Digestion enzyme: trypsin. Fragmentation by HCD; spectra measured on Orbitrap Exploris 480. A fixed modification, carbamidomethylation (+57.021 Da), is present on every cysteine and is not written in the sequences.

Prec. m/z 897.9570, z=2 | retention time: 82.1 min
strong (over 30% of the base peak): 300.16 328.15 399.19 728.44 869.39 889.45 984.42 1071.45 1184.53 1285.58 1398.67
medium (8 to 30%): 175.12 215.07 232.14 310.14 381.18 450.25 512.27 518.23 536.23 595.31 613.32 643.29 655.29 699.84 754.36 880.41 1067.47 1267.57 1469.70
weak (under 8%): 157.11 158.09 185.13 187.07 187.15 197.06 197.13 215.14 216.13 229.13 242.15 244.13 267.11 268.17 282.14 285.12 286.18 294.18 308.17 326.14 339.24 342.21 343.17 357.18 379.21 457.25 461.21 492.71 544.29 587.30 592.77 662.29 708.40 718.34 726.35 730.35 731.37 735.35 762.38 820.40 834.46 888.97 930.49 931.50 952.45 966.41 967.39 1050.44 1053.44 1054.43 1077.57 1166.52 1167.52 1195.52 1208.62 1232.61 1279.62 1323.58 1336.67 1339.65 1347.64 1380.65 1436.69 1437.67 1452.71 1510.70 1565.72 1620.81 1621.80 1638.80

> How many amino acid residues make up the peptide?
15 residues in total.

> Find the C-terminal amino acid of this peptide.
Arginine, written R.

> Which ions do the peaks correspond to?
157.11 is y(1)-H2O; 158.09 is y(1)-NH3; 175.12 is y(1); 229.13 is y(2)-NH3; 326.14 is b(3)-NH3; 342.21 is y(3)-NH3; 343.17 is b(3); 587.30 is b(5); 662.29 is b(11)²⁺; 718.34 is b(6); 728.44 is y(6); 889.45 is precursor-NH3²⁺; 952.45 is b(8); 1050.44 is b(9)-NH3; 1067.47 is b(9); 1077.57 is y(9); 1195.52 is b(10); 1208.62 is y(10); 1323.58 is b(11); 1339.65 is y(11); 1436.69 is b(12); 1452.71 is y(12); 1620.81 is b(14); 1621.80 is y(14)-NH3; 1638.80 is y(14)

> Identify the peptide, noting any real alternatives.
RGEIMMYAN(deam)QQLLAR
Match confidence: confident

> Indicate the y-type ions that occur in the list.
y1, y6, y9, y10, y11, y12 and y14.

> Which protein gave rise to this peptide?
Sex-specific storage-protein 1 (SP1, P09179), residues 264 to 278; the same sequence is also encoded elsewhere (other genes: 1).